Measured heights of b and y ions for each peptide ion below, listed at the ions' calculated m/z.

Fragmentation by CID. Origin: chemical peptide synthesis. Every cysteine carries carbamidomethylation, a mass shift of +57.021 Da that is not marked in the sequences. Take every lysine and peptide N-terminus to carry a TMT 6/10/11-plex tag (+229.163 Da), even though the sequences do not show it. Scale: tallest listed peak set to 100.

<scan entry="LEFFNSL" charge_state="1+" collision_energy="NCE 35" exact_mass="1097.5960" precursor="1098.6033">
<mz_values>343.2543 472.2969 619.3653 766.4337 880.4766 967.5087</mz_values>
<intensity_values>11 63 70 69 100 71</intensity_values>
<assignment>"b1" "b2" "b3" "b4" "b5" "b6"</assignment>
</scan>

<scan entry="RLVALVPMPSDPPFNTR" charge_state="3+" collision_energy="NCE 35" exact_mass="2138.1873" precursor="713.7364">
<mz_values>299.7155 335.2341 366.1954 391.7761 441.3103 489.8367 515.7513 537.2780 555.3569 581.2715 598.4238 603.8834 629.7979 634.3307 647.3994 669.4609 679.3321 731.3835 735.8741 753.4392 782.5450 801.9656 846.4105 875.4998 881.6134 933.4424 983.0451 1030.4952 1109.7067 1161.5358 1258.5885 1408.8184</mz_values>
<intensity_values>8 2 5 8 18 17 30 1 21 3 2 3 13 6 4 5 3 100 1 1 11 1 3 1 47 4 2 22 13 1 7 1</intensity_values>
<assignment>"b3²⁺" "b4²⁺" "y6²⁺" "b5²⁺" "b6²⁺" "b7²⁺" "y9²⁺" "y4" "b8²⁺" "y10²⁺" "b3" "b9²⁺" "y11²⁺" "y5" "b10²⁺" "b4" "y12²⁺" "y6" "y13²⁺" "b12²⁺" "b5" "b13²⁺" "y7" "b14²⁺" "b6" "y8" "b16²⁺" "y9" "b8" "y10" "y11" "b11"</assignment>
</scan>

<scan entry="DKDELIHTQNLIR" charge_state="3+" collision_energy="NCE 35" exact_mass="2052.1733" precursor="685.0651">
<mz_values>288.2030 345.1971 351.7312 372.7218 401.2871 409.2446 441.2512 473.7659 497.7932 515.3300 530.3080 554.3353 586.8500 618.8566 643.3886 655.3795 676.3701 702.4550 705.9033 744.4363 769.9326 817.4820 826.9540 854.9990 881.4952 883.4961 940.0381 946.5246 994.5792 1059.6086 1107.6633 1172.6927 1236.7059 1309.7516 1351.7328</mz_values>
<intensity_values>4 16 3 1 3 100 18 49 5 7 51 5 79 16 21 29 7 1 7 40 5 24 17 35 49 26 39 9 14 10 10 15 22 1 1</intensity_values>
<assignment>"y2" "b1" "b2²⁺" "y6²⁺" "y3" "b3²⁺" "y7²⁺" "b4²⁺" "y8²⁺" "y4" "b5²⁺" "y9²⁺" "b6²⁺" "y10²⁺" "y5" "b7²⁺" "y11²⁺" "b2" "b8²⁺" "y6" "b9²⁺" "b3" "b10²⁺" "y12²⁺" "y7" "b11²⁺" "b12²⁺" "b4" "y8" "b5" "y9" "b6" "y10" "b7" "y11"</assignment>
</scan>

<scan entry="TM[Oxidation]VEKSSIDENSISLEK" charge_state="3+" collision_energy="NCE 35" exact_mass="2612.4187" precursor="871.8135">
<mz_values>376.2757 505.3183 618.4024 619.3467 675.8888 705.4344 706.3643 733.4023 797.9236 818.5185 854.9450 898.4611 905.5505 954.5381 998.5191 1019.5934 1055.0612 1068.5936 1119.5824 1148.6360 1263.6630</mz_values>
<intensity_values>33 33 22 11 11 100 33 89 22 33 22 22 22 44 22 33 11 11 33 78 22</intensity_values>
<assignment>"y1" "y2" "y3" "b7²⁺" "b8²⁺" "y4" "b4" "b9²⁺" "b10²⁺" "y5" "b11²⁺" "b12²⁺" "y6" "y13²⁺" "b14²⁺" "y7" "b15²⁺" "y15²⁺" "b16²⁺" "y8" "y9"</assignment>
</scan>

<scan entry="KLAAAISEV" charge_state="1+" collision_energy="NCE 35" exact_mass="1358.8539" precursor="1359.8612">
<mz_values>587.4281 700.5121 771.5493 842.5864 913.6235 1026.7075 1113.7396 1242.7822</mz_values>
<intensity_values>35 28 42 55 100 96 34 66</intensity_values>
<assignment>"b1" "b2" "b3" "b4" "b5" "b6" "b7" "b8"</assignment>
</scan>

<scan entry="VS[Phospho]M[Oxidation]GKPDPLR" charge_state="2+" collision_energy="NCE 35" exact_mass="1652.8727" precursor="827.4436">
<mz_values>329.2386 385.2558 496.2370 529.2795 577.8059 579.8287 597.3355 635.3193 643.2724 663.3279 683.8458 700.2938 740.3878 954.5934 1011.6149 1057.5518 1154.6045 1158.6503 1269.6315 1325.6486</mz_values>
<intensity_values>4 100 2 1 1 3 22 3 2 5 2 14 2 2 5 17 3 9 65 1</intensity_values>
<assignment>"b1" "y3" "b2" "b5²⁺" "b6²⁺" "y8²⁺" "y5" "b7²⁺" "b3" "y9²⁺" "b8²⁺" "b4" "b9²⁺" "y6" "y7" "b5" "b6" "y8" "b7" "y9"</assignment>
</scan>

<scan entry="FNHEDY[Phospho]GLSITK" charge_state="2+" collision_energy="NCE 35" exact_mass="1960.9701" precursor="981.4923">
<mz_values>376.2757 377.2386 424.2762 477.3234 491.2816 545.7910 558.2234 586.7342 590.4075 603.3044 628.3405 643.2762 667.8257 677.4395 686.7922 736.3552 743.3343 757.3831 790.5236 793.3766 847.5450 872.4100 1090.5747 1115.4397 1172.4612 1205.6017 1285.5452 1372.5773 1471.7031 1485.6613 1585.7461 1586.7090</mz_values>
<intensity_values>42 20 1 38 20 4 1 3 13 4 25 4 1 28 3 9 3 30 7 16 19 100 74 8 5 26 17 4 21 5 9 16</intensity_values>
<assignment>"y1" "b1" "y6²⁺" "y2" "b2" "y7²⁺" "b6²⁺" "b7²⁺" "y3" "y8²⁺" "b3" "b8²⁺" "y9²⁺" "y4" "b9²⁺" "y10²⁺" "b10²⁺" "b4" "y5" "y11²⁺" "y6" "b5" "y7" "b6" "b7" "y8" "b8" "b9" "y10" "b10" "y11" "b11"</assignment>
</scan>

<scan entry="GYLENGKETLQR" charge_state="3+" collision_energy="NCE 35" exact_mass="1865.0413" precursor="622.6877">
<mz_values>259.1583 287.1917 303.1775 416.2616 450.2550 502.3085 517.3093 530.8193 563.3391 587.8407 610.8556 646.3519 652.3620 675.3769 692.3817 708.9041 725.9008 782.4427 790.4357 806.4246 846.4720 863.4460 1060.6312</mz_values>
<intensity_values>3 6 3 5 19 10 39 24 21 47 23 11 13 81 44 23 65 55 24 8 100 5 2</intensity_values>
<assignment>"y4²⁺" "b1" "y2" "y3" "b2" "y6²⁺" "y4" "y7²⁺" "b3" "y8²⁺" "b7²⁺" "y5" "y9²⁺" "b8²⁺" "b4" "y10²⁺" "b9²⁺" "b10²⁺" "y11²⁺" "b5" "b11²⁺" "b6" "y7"</assignment>
</scan>